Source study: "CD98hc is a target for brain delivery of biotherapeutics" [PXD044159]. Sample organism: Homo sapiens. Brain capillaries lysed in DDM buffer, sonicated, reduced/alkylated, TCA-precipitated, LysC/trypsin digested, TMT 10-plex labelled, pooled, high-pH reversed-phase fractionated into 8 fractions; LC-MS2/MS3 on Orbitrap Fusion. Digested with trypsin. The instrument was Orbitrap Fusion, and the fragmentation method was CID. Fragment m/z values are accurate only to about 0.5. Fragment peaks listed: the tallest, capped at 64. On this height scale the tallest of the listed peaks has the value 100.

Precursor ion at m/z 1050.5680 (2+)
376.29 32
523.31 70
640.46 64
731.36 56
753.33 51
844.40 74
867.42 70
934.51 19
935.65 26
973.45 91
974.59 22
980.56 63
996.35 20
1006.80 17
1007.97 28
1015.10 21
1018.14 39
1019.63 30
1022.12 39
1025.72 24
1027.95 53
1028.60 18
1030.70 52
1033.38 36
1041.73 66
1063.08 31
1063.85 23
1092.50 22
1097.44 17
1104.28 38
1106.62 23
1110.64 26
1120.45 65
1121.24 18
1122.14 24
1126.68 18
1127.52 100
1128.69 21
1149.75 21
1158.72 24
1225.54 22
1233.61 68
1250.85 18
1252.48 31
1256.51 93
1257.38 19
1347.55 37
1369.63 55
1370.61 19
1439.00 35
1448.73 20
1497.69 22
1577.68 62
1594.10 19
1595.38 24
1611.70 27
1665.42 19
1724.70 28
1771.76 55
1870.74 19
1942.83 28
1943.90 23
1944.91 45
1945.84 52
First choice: [TMT6plex]-VC[Carbamidomethyl]NQIEFLNTEFK[TMT6plex]
Chance of being right: 99%
Also possible: -
Modified residues: a TMT 6/10/11-plex tag on the N-terminus, carbamidomethylation on C2 and a TMT 6/10/11-plex tag on K13; Chemical formula: C89[13C]8H152N20[15N]2O27S; Calculated monoisotopic mass: 2099.1127 Da; Mass error: +4.2 ppm; Protein match: Interferon-induced protein with tetratricopeptide repeats 3 (IFIT3, O14879); Order not shown by the fragments: none
Fragment ions: {"376.29": "y1", "523.31": "y2", "731.36": "b4", "753.33": "y4", "844.40": "b5", "867.42": "y5", "973.45": "b6", "974.59": "b6 M+1", "980.56": "y6", "1041.73": "p-H2O++", "1092.50": "a7", "1120.45": "b7", "1127.52": "y7", "1128.69": "y7 M+1", "1233.61": "b8", "1256.51": "y8", "1257.38": "y8 M+1", "1347.55": "b9", "1369.63": "y9", "1370.61": "y9 M+1", "1448.73": "b10", "1497.69": "y10", "1577.68": "b11", "1611.70": "y11", "1724.70": "b12", "1771.76": "y12"}